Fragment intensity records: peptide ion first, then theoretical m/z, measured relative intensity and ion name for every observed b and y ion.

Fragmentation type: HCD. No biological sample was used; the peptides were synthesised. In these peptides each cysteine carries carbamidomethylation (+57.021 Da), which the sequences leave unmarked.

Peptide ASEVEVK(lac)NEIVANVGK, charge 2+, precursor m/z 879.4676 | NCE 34
147.113: 100 y1
159.076: 38 b2
204.134: 80 y2
288.119: 83 b3
303.203: 45 y3
387.187: 53 b4
417.246: 61 y4
488.283: 96 y5
516.230: 29 b5
587.351: 72 y6
615.298: 22 b6
700.435: 24 y7
815.415: 19 b7
829.478: 25 y8
943.521: 83 y9
1058.500: 84 b9
1143.637: 92 y10
1171.584: 17 b10
1242.705: 41 y11
1371.748: 45 y12

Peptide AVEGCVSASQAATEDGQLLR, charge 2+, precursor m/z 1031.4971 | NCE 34
171.113: 22 b2
175.119: 34 y1
288.203: 15 y2
300.155: 5 b3
357.177: 14 b4
401.287: 5 y3
517.208: 17 b5
586.367: 71 y5
701.394: 18 y6
703.308: 7 b7
830.437: 17 y7
931.484: 36 y8
1002.521: 50 y9
1073.559: 57 y10
1201.617: 21 y11
1288.649: 64 y12
1359.686: 49 y13
1446.718: 100 y14
1545.787: 17 y15

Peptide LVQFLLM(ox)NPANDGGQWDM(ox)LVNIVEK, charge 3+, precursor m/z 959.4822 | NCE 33
147.113: 55 y1
213.160: 36 b2
276.155: 62 y2
341.218: 90 b3
375.224: 82 y3
488.287: 38 b4
601.371: 44 b5
602.351: 100 y5
701.419: 73 y6
714.455: 28 b6
814.503: 37 y7
861.490: 29 b7
951.457: 16 y17^2
961.539: 35 y8
975.533: 29 b8
1076.566: 70 y9
1143.623: 6 b10
1262.645: 55 y10
1390.703: 9 y11
1429.714: 7 b13
1447.725: 9 y12
1504.746: 8 y13

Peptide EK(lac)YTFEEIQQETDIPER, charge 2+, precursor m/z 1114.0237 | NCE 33
175.119: 26 y1
330.166: 32 b2
401.214: 100 y3
493.229: 21 b3
514.298: 36 y4
859.416: 12 y7
987.474: 16 y8
1115.533: 25 y9
1228.617: 19 y10
1357.659: 22 y11
1486.702: 27 y12
1734.818: 12 y14

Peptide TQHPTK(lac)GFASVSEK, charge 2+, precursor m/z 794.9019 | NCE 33
147.113: 9 y1
230.114: 6 b2
276.155: 4 y2
363.187: 17 y3
367.172: 47 b3
462.256: 4 y4
512.769: 2 y9^2
549.288: 6 y5
565.273: 2 b5
611.819: 9 y11^2
620.325: 7 y6
680.349: 21 y12^2
744.378: 3 y13^2
765.389: 100 b6
767.393: 2 y7
824.415: 12 y8
969.479: 4 b8
1024.531: 7 y9
1040.516: 4 b9
1125.579: 10 y10
1127.548: 6 b10
1222.631: 61 y11
1359.690: 5 y12

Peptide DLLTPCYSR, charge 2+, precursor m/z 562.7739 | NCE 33
175.119: 7 y1
229.118: 48 b2
262.151: 2 y2
293.126: 1 y4^2
341.652: 26 y5^2
342.202: 11 b3
392.176: 2 y6^2
425.214: 4 y3
443.250: 5 b4
585.245: 9 y4
682.298: 100 y5
783.345: 48 y6
896.429: 29 y7

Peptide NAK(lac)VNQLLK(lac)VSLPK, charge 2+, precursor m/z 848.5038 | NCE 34
147.113: 11 y1
186.087: 8 b2
244.166: 52 y2
357.250: 6 y3
386.203: 100 b3
444.282: 26 y4
485.272: 9 b4
543.350: 12 y5
670.383: 4 b11^2
727.373: 3 b6
743.466: 15 y6
840.457: 3 b7
856.550: 15 y7
953.541: 2 b8
969.634: 11 y8
1097.693: 6 y9
1211.736: 32 y10
1310.804: 19 y11
1510.920: 3 y12

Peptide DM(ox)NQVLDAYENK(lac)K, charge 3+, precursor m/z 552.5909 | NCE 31
147.113: 49 y1
263.070: 27 b2
295.661: 4 y4^2
347.229: 48 y2
377.113: 12 b3
377.193: 11 y5^2
461.272: 50 y3
470.225: 5 y7^2
505.171: 100 b4
590.314: 81 y4
604.240: 86 b5
717.324: 8 b6
753.378: 70 y5
755.330: 1 b12^2
770.869: 4 y12^2
824.415: 36 y6
832.351: 13 b7
903.388: 6 b8
939.442: 61 y7
1052.526: 5 y8

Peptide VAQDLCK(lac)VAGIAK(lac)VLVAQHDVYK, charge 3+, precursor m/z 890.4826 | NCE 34
147.113: 19 y1
171.113: 35 b2
299.171: 21 b3
310.176: 27 y2
409.245: 13 y3
414.198: 30 b4
430.717: 4 y7^2
480.251: 7 y8^2
524.271: 20 y4
527.282: 10 b5
536.793: 4 y9^2
661.330: 43 y5
686.385: 3 y11^2
721.904: 5 y12^2
789.389: 28 y6
806.956: 3 y14^2
842.475: 8 y15^2
860.426: 79 y7
959.495: 61 y8
986.498: 7 b8
1072.579: 100 y9
1114.556: 8 b10
1171.647: 42 y10
1371.763: 22 y11
1442.800: 34 y12
1555.884: 5 y13
1612.906: 13 y14
1683.943: 18 y15
1783.011: 4 y16

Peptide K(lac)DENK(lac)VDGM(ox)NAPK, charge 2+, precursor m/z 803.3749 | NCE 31
147.113: 12 y1
244.166: 100 y2
315.203: 4 y3
316.150: 29 b2
317.155: 5 y6^2
429.246: 9 y4
445.193: 17 b3
487.227: 1 b7^2
559.236: 20 b4
589.256: 1 b9^2
633.302: 11 y6
703.317: 1 y12^2
730.322: 3 b12^2
748.329: 30 y7
759.352: 20 b5
847.398: 16 y8
858.420: 3 b6
973.447: 3 b7
1030.469: 1 b8
1047.514: 11 y9
1161.557: 7 y10
1290.599: 1 y11
1291.547: 1 b10
1362.584: 1 b11
1405.626: 6 y12

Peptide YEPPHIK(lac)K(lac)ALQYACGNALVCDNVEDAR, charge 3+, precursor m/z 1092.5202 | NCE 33
175.119: 86 y1
246.156: 100 y2
293.113: 28 b2
361.183: 18 y3
490.226: 28 y4
703.337: 60 y6
725.390: 17 b11^2
737.362: 21 b6
818.364: 22 y7
1137.594: 29 b8
1190.547: 19 y10
1208.631: 26 b9
1321.715: 29 b10